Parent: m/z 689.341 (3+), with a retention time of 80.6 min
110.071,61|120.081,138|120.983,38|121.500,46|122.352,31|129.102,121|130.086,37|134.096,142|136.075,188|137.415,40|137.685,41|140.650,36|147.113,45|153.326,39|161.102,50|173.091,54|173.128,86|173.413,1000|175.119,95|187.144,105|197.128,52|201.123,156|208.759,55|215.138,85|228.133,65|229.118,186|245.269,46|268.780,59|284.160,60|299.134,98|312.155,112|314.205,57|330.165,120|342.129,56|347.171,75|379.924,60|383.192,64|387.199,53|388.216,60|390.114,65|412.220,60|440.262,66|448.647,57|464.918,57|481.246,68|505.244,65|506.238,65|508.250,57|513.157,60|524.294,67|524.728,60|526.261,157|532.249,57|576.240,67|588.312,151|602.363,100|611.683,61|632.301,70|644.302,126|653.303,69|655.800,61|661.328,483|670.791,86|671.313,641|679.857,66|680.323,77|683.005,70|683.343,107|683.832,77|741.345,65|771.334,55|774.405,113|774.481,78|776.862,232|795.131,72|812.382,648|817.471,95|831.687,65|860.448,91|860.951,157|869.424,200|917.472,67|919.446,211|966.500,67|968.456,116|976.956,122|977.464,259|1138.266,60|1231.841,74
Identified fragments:
| m/z | ion |
|---|---|
| 147.113 | y1 |
| 602.363 | y5 |
| 774.405 | y7 |
| 683.832 | y12^2 |
| 741.345 | y13^2 |
| 776.862 | y14^2 |
| 812.382 | y15^2 |
| 919.446 | y17^2 |
| 976.956 | y18^2 |
| 229.118 | b2 |
| 330.165 | b3 |
| 129.102 | y1-H2O |
| 130.086 | y1-NH3 |
| 968.456 | y18-NH3^2 |
| 312.155 | b3-H2O |
| 201.123 | a2 |
| 120.081 | immonium F |
| 977.464 | y18^2 13C |
Putative peptide: IDTIAADESFTQGDLGERK 99%
Modified residues: none | Bonds covered: 10 of 18

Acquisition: In terms of species, the sample is from Homo sapiens. For digestion, trypsin was used. Instrument = Orbitrap Fusion; fragmentation = HCD.